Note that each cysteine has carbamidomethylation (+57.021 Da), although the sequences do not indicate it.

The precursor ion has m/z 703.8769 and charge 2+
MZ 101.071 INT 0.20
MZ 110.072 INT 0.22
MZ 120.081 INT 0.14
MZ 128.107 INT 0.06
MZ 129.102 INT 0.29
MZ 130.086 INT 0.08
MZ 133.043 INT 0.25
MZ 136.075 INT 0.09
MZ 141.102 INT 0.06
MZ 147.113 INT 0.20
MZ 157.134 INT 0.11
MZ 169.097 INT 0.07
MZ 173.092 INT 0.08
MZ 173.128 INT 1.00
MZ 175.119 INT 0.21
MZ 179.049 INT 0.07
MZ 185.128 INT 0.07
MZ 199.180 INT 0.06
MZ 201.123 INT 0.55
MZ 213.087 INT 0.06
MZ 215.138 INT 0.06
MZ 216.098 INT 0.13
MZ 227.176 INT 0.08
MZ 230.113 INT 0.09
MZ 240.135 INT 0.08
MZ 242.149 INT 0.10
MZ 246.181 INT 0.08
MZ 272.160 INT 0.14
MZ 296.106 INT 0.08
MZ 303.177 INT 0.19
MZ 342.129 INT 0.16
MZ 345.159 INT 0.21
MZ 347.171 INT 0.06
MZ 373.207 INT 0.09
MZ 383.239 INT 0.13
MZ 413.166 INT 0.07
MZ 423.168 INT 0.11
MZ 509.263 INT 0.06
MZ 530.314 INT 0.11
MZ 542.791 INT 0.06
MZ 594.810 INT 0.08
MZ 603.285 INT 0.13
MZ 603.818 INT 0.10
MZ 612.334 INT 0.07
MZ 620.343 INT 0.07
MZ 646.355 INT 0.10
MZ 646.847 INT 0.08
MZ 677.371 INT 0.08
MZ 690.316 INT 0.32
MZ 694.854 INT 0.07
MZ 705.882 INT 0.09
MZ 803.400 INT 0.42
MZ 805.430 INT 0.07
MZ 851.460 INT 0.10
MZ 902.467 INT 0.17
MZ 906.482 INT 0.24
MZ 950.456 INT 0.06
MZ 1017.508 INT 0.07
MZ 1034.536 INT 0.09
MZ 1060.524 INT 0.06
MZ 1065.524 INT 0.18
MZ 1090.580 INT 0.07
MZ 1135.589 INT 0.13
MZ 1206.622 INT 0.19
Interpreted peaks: y1 +K (147.113) | y2 +V (246.181) | y3 +H (383.239) | y4 +F (530.314) | y5 +F (677.371) | y6 +Q (805.430) | y7 +T (906.482) | y8 +Q (1034.536) | y9 +T (1135.589) | y10 +A (1206.622) | y10 2+ (603.818) | b2 +TV (201.123) | b3 +A (272.160) | b4 +T (373.207) | y1-H2O (129.102) | y1-NH3 (130.086) | y8-NH3 (1017.508) | y8-NH3 2+ (509.263) | y10-H2O 2+ (594.810) | a2 (173.128) | int(AT) (173.092) | int(TQ) (230.113) | Imm-Q (101.071) | Imm-H (110.072) | Imm-F (120.081)
Candidate peptides:
1) TVATQTQFFHVK | 99%
Elemental formula: C65H99N17O18
Theoretical neutral mass: 1405.7354 Da
Mass error: +2.7 ppm
Matched intensity: 50%
Observed mass: 1405.739 Da
Stretches of unproven order: T1-V2

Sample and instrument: Organism(s): Homo sapiens. The spectra were recorded with HCD fragmentation.